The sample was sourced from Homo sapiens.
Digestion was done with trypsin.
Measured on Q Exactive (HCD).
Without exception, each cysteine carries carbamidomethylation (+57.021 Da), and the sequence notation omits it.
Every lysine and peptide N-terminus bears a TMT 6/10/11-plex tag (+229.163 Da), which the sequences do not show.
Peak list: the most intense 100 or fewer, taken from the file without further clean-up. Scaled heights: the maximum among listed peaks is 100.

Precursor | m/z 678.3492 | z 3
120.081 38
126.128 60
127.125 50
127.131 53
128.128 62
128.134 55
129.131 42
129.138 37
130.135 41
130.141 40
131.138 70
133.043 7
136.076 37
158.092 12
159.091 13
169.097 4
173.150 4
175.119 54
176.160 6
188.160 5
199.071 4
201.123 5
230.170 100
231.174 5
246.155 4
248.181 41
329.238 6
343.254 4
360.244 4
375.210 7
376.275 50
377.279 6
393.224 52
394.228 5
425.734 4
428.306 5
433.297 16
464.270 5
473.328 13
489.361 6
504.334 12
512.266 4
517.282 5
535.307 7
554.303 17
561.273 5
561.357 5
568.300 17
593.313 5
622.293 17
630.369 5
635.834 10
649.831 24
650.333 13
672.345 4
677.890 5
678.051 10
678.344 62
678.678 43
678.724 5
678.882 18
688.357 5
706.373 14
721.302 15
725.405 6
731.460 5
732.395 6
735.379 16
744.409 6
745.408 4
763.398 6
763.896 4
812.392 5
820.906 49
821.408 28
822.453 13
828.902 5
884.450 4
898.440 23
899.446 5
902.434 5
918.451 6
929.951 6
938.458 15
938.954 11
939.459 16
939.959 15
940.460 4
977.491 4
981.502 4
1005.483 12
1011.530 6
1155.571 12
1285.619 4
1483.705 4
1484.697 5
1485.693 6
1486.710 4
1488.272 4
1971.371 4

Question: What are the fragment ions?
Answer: y1+ at 175.119; y2+ at 246.155; y3+ at 393.224; y5+ at 622.293; y6+ at 735.379; y7+ at 898.440; y8+ at 1011.530; y10+ at 1155.571; y14++ at 828.902; b2+ at 464.270; b3+ at 593.313; b4++ at 375.210; b8++ at 568.300; b9++ at 649.831; b10++ at 706.373; b11++ at 763.398; b12++ at 820.906; b14++ at 929.951; y1-NH3+ at 158.092; b6-NH3+ at 918.451; b7-NH3+ at 1005.483; b12-NH3++ at 812.392; parent-H2O+++ at 672.345; parent+++ at 678.344; int SI at 201.123; F immonium at 120.081; Y immonium at 136.076; cleaved tag at 230.170; reporter ion at 126.128; reporter ion at 127.125; reporter ion at 127.131; reporter ion at 128.128; reporter ion at 128.134; reporter ion at 129.131; reporter ion at 129.138; reporter ion at 130.135; reporter ion at 130.141; reporter ion at 131.138; cleaved tag isotope at 231.174; y3+ isotope at 394.228; b9++ isotope at 650.333; parent+++ isotope at 678.678; b11++ isotope at 763.896; b12++ isotope at 821.408; y7+ isotope at 899.446

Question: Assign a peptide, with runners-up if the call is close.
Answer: {"FSEREGSIYLNDFAR": 0.99}

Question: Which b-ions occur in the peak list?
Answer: b2, b3, b4, b8, b9, b10, b11, b12 and b14.

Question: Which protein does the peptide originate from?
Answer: Stabilin-1 (STAB1, Q9NY15), residues 1674 to 1688.

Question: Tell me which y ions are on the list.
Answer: y1, y2, y3, y5, y6, y7, y8, y10 and y14.

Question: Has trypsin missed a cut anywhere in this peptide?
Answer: Missed cleavages: 1; C-terminal to R4.